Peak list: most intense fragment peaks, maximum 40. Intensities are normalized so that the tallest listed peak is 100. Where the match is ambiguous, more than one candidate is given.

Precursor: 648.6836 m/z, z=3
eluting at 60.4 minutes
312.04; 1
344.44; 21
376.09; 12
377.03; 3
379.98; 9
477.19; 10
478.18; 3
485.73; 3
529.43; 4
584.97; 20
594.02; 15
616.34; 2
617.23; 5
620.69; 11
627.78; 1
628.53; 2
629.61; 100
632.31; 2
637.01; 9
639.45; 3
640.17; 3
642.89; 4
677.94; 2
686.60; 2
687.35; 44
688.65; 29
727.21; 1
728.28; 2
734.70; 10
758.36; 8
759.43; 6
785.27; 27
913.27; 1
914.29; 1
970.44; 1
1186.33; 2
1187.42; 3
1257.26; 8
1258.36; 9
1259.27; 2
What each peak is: {"376.09": "y1 +K[+229.1629]", "477.19": "y2 +T", "687.35": "y4 +PI", "344.44": "y4^2", "758.36": "y5 +A", "379.98": "y5^2", "913.27": "b7", "970.44": "b8 +G", "485.73": "b8^2", "529.43": "b9^2 +S", "1186.33": "b10 +E", "594.02": "b10^2", "629.61": "b11^2 +A", "734.70": "b13^2 +PI", "785.27": "b14^2 +T", "620.69": "b11-H2O^2 or b11-NH3^2", "642.89": "prec-H2O^3", "377.03": "y1 isotope", "478.18": "y2 isotope"}
Hits:
  [+229.1629]-EAPAEGEGSEAPITK[+229.1629]	confident, 99%
Modified residues: a TMT 6/10/11-plex tag on the N-terminus and a TMT 6/10/11-plex tag on K15
Calculated mass: 1943.0253 Da
Precursor mass error: +1.9 ppm
Matched intensity: 72%
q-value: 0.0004
Source protein: SH3 and PX domain-containing protein 2A (Sh3pxd2a, O89032)
Organism: Mus musculus
Observed mass: 1943.029 Da
Order not fixed by the main ion series: E1-E7, P12-I13

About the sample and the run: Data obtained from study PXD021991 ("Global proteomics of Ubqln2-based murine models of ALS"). The study covers Homo sapiens and Mus musculus. Sample conditions: material: hippocampus; tmt channels: Ubqln2 knockout and wild type littermates mixed; method: TMT10-plex SPS-MS3, Orbitrap Fusion; fraction: 5. Digestion enzyme: trypsin. The spectra were recorded with CID fragmentation. The fragment scans are low resolution (about ±0.5 m/z).